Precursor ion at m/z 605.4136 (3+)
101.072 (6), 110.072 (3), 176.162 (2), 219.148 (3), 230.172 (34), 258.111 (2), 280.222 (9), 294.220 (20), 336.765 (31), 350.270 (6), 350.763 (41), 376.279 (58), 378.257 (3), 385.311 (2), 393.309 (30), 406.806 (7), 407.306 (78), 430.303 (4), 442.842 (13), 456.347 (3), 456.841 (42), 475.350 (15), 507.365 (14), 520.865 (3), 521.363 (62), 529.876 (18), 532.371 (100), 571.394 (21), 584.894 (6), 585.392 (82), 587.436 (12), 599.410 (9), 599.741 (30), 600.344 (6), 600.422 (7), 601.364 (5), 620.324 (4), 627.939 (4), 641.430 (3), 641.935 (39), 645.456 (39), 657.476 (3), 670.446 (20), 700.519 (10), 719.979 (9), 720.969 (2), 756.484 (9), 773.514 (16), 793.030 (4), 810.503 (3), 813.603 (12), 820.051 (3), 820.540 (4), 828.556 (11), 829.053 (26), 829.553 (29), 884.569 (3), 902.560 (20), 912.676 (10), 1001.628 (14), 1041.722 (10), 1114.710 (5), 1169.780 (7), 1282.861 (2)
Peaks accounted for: 376.279 (y1 +K[TMT6plex]) | 475.350 (y2 +V) | 532.371 (y3 +G) | 645.456 (y4 +L) | 773.514 (y5 +Q) | 902.560 (y6 +E) | 1001.628 (y7 +V) | 1114.710 (y8 +I) | 587.436 (b1 +[TMT6plex]-K[TMT6plex]) | 294.220 (b1^2+) | 700.519 (b2 +I) | 350.763 (b2^2+) | 813.603 (b3 +I) | 407.306 (b3^2+) | 912.676 (b4 +V) | 456.841 (b4^2+) | 1041.722 (b5 +E) | 521.363 (b5^2+) | 1169.780 (b6 +Q) | 585.392 (b6^2+) | 1282.861 (b7 +L) | 641.935 (b7^2+) | 670.446 (b8^2+ +G) | 719.979 (b9^2+ +V) | 756.484 (y5-NH3) | 599.410 (prec-H2O^3+) | 599.741 (prec-NH3^3+) | 258.111 (internal EQ) | 101.072 (immonium Q) | 230.172 (tag ion)
Best match: [TMT6plex]-K[TMT6plex]IIVEQLGVK[TMT6plex] (near certain)
Molecular formula: C76[13C]12H155N16[15N]3O20; Monoisotopic mass: 1813.2009 Da; Error: +9.9 ppm; Matched intensity: 73%; Bond coverage: 9 of 9; Neutral mass: 1813.219 Da

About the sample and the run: The sample was digested using trypsin. The fragments were produced by HCD.